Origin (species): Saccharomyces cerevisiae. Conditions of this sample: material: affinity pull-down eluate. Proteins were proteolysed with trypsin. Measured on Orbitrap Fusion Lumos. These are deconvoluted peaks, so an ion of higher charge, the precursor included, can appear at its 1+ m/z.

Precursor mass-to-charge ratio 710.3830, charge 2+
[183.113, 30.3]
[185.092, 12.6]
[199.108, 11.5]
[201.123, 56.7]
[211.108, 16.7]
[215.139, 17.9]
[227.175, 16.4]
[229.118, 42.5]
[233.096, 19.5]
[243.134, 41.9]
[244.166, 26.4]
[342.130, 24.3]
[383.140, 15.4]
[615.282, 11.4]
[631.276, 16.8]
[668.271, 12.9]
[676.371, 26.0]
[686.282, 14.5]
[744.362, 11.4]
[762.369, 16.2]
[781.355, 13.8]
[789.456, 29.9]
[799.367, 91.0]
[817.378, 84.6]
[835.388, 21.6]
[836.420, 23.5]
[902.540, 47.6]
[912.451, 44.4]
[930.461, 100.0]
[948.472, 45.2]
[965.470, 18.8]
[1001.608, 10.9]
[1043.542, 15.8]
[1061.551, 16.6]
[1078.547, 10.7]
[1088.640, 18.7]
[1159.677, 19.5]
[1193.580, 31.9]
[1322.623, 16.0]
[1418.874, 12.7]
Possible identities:
* EMASVLISTMLPK [almost certain]
Modified residues: none | Chemical formula: C62H110N14O19S2 | Error: +0.1 ppm | Matched intensity: 18% | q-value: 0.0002 | Observed mass: 1418.751 Da
Explained peaks:
a2: 233.096
y2: 244.166
y6: 676.371
y7: 789.456
y8: 902.540
y9: 1001.608
y10: 1088.640
y11: 1159.677